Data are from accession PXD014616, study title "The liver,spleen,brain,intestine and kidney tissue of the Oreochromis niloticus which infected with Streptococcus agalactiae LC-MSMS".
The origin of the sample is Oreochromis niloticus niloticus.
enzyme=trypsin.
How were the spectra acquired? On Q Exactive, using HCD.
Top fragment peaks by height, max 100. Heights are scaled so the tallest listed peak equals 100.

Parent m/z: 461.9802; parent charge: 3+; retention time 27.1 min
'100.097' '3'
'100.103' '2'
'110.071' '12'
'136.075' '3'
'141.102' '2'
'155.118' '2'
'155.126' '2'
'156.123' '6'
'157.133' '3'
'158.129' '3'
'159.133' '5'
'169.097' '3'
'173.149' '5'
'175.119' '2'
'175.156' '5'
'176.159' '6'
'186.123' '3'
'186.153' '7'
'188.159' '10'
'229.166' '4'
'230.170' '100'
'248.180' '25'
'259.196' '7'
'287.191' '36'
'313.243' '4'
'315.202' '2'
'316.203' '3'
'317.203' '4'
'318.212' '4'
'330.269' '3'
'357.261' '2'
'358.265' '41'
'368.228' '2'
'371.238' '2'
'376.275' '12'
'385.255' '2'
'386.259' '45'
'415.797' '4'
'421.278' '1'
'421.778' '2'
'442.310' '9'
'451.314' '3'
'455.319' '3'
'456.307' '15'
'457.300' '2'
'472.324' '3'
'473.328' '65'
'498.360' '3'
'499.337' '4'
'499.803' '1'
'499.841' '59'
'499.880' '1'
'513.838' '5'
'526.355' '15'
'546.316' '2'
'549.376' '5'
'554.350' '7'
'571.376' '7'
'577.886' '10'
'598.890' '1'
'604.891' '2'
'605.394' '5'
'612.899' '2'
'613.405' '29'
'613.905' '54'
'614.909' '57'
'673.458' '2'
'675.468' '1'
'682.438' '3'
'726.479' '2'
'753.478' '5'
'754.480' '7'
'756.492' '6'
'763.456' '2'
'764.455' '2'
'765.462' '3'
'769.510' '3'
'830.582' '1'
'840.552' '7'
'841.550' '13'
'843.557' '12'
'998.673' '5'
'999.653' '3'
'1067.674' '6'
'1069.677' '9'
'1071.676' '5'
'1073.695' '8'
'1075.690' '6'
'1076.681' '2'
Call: (+229.16)-GVPAK(+229.16)PK(+229.16) (high)
Intensity explained: 49%
Bonds covered: 6 of 6
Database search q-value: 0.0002
Protein match: Ribosomal protein L4 (RPL4, A0A669EDP4)
Residues: 365-371
Taxon: Oreochromis niloticus
Measured neutral mass: 1382.919 Da
Peak identities: 230.170 whole tag, 473.328 y2, 499.841 y5++, 386.259 b2, 358.265 a2, 287.191 b1, 526.355 a4, 456.307 b5++, 376.275 y1, 259.196 a1, 554.350 b4, 998.673 y5, 549.376 y6++, 415.797 y3++, 451.314 y4++, 455.319 a3, 830.582 y3